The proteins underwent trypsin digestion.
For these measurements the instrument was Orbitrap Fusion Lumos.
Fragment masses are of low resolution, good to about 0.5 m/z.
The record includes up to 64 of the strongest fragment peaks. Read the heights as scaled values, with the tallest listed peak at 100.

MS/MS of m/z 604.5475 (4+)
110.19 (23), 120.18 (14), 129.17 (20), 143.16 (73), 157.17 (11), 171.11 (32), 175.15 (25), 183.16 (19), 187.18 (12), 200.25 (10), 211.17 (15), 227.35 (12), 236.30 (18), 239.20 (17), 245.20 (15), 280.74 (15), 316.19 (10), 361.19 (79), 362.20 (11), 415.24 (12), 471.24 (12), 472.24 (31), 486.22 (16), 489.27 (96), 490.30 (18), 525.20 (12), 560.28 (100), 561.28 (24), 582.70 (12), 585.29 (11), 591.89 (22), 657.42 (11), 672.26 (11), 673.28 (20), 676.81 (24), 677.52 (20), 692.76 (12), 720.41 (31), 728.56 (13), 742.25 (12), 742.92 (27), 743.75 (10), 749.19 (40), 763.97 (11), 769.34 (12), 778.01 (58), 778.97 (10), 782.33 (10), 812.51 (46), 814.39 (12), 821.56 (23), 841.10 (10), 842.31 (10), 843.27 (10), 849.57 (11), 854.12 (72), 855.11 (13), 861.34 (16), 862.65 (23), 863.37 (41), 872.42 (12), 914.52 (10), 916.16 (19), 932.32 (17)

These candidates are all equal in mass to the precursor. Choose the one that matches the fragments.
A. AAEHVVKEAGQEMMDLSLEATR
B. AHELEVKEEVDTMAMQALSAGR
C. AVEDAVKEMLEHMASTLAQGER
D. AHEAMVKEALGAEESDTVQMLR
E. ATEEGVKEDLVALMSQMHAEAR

C.

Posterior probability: 99%
Ion assignments:
175.15: y1 +R
361.19: y3 +GE
489.27: y4 +Q
245.20: y4^2+
560.28: y5 +A
280.74: y5^2+
673.28: y6 +L
861.34: y8 +ST
916.16: y16^2+
749.19: y20^3+
171.11: b2 +AV
415.24: b4 +ED
486.22: b5 +A
585.29: b6 +V
676.81: b12^2+
778.01: b14^2+ +MA
821.56: b15^2+ +S
471.24: y4-H2O
472.24: y4-NH3
914.52: y9-H2O
812.51: b15-H2O^2+
143.16: a2
814.39: a8
110.19: imm H
362.20: y3 isotope
490.30: y4 isotope
561.28: y5 isotope